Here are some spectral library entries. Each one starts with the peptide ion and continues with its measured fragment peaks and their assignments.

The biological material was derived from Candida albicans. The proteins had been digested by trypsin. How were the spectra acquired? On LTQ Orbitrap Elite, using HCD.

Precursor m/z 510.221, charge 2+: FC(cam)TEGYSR
102.056	3	imm(E)
110.072	29	?
116.071	4	?
120.082	100	imm(F)
127.087	3	?
129.103	46	?
130.087	11	?
133.044	5	imm(C(cam))
136.076	42	imm(Y)
147.114	14	?
155.082	4	?
157.098	5	?
158.093	5	y1-NH3
159.077	4	?
165.103	46	?
166.087	4	?
167.094	4	?
171.077	4	?
175.120	20	y1
185.093	6	?
191.119	11	?
195.089	8	?
204.136	5	?
215.140	8	?
217.099	4	?
234.095	3	?
240.135	5	?
244.167	4	?
245.126	6	y2-NH3
251.104	4	internal-YS
260.198	4	?
280.112	4	a2
291.081	4	?
294.182	8	?
308.107	7	b2
321.158	4	?
338.183	4	?
338.677	7	?
339.140	4	?
341.195	3	?
347.683	6	?
357.141	7	?
375.189	4	?
382.175	6	?
387.178	5	?
439.235	6	?
482.239	23	y4
502.207	4	?
540.278	8	?
579.292	8	?
593.271	4	y5-H2O
597.303	24	?
611.282	17	y5
650.319	16	?
672.243	3	?
676.341	4	?
694.357	15	?
712.331	48	y6
727.341	15	?
749.377	6	?
763.339	4	?
835.308	5	?
840.425	6	?
872.361	16	y7
How sure: confident, 99%